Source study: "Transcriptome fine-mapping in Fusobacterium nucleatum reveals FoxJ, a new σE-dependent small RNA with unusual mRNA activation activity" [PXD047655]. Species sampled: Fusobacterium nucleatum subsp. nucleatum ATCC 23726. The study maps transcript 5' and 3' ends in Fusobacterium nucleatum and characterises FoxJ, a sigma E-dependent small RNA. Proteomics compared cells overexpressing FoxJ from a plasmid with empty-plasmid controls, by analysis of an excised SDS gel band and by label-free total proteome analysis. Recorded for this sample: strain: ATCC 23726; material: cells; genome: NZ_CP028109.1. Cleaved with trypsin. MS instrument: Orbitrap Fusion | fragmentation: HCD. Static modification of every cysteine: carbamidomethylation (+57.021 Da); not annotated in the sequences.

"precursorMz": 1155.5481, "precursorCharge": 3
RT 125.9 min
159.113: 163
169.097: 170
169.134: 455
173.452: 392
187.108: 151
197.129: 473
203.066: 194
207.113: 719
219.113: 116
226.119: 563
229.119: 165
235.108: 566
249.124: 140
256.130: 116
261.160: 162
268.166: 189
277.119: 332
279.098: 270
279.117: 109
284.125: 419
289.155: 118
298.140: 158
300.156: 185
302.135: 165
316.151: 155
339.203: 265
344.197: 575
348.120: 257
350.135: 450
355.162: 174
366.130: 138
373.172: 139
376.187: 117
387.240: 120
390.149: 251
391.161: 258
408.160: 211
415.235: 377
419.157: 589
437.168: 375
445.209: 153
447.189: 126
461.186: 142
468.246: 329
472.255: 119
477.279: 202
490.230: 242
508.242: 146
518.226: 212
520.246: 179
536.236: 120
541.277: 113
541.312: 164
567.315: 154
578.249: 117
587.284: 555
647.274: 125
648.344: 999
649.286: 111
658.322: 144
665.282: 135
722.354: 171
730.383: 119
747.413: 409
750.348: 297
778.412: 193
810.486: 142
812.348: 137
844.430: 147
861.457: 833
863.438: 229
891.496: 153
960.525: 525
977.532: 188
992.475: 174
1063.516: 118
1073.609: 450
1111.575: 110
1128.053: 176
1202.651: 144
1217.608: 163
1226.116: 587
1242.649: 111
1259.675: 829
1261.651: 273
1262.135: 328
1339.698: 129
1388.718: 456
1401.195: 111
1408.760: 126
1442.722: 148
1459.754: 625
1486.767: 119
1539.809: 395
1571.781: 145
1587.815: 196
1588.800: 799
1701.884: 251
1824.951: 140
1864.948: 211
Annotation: 159.11 int SV-CO, 169.10 int AP, 169.13 int PV-CO, 187.11 int SV, 197.13 int PV, 203.07 int DS, 207.11 a2, 219.11 int FA, 229.12 int VE, 235.11 b2, 249.12 int EF-CO, 268.17 int APV, 277.12 int EF, 279.10 int YD, 279.12 int FM, 284.13 int DSV-H2O, 298.14 int SVE-H2O, 300.16 int GEI, 302.14 int DSV, 316.15 int SVE, 344.20 int PVF, 348.12 int YDS-H2O, 350.14 b3, 366.13 int YDS, 376.19 int VEF, 390.15 int EFM-H2O, 391.16 int FAGD, 408.16 int EFM, 415.24 int APVF, 419.16 b4-H2O, 437.17 b4, 472.26 y9-NH3^2, 477.28 y4, 508.24 a5, 518.23 b5-H2O, 536.24 b5, 587.28 int PVFAGD, 647.27 b6-H2O, 648.34 y6, 665.28 b6, 730.38 y14^2, 747.41 y7, 812.35 b7, 844.43 y8-NH3, 861.46 y8, 960.53 y9, 1073.61 y10, 1128.05 y21^2, 1202.65 y11, 1217.61 y23-NH3^2, 1226.12 y23^2, 1242.65 y12-NH3, 1259.68 y12, 1388.72 y13, 1442.72 y14-NH3, 1459.75 y14, 1571.78 y15-NH3, 1588.80 y15, 1701.88 y16, 1864.95 y17
Putative IDs:
1. AYDSVEFMAPVFAGDYIEAEGEIVNVGNSSRK (99%)
Modified residues: none | Chemical formula: C153H230N38O52S | Calculated mass: 3463.6242 Da | Share of listed intensity explained: 71% | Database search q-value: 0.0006 | From protein: 3-aminobutyryl-CoA ammonia lyase (kal, Q8RHX1) | Protein positions: 50-81 | Measured neutral mass: 3463.622 Da | Residues whose order the peaks leave open: A1-Y2, M8-A9, P10-V11, F12-D15, G27-N28, S29-K32